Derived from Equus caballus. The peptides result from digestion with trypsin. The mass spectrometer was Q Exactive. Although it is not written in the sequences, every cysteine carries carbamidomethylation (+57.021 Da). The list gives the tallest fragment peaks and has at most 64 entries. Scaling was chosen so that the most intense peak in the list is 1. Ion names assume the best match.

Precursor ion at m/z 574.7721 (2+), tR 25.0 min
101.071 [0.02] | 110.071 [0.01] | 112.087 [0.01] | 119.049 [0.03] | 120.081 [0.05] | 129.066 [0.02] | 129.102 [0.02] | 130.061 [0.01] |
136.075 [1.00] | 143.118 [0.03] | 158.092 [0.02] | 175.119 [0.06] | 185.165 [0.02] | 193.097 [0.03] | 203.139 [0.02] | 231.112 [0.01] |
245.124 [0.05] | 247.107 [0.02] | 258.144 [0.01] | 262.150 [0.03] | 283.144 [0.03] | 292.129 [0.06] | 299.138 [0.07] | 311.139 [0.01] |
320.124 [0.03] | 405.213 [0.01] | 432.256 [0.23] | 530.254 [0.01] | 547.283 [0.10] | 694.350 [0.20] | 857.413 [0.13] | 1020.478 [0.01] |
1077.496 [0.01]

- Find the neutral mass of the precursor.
  (m/z − 1.00728) × 2 = 1147.530 Da.

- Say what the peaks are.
    175.119 y1
  262.150 y2
  432.256 y4
  547.283 y5
  694.350 y6
  857.413 y7
  1020.478 y8
  1077.496 y9
  129.066 b2
  292.129 b3
  158.092 y1-NH3
  245.124 y2-NH3
  530.254 y5-NH3
  101.071 a2
  258.144 GIS internal
  283.144 YF-CO internal
  311.139 YF internal
  320.124 FDG internal
  112.087 imm R-NH3
  120.081 imm F
  136.075 imm Y

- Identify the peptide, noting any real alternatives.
  AGYYFDGISR
Estimated confidence: 99%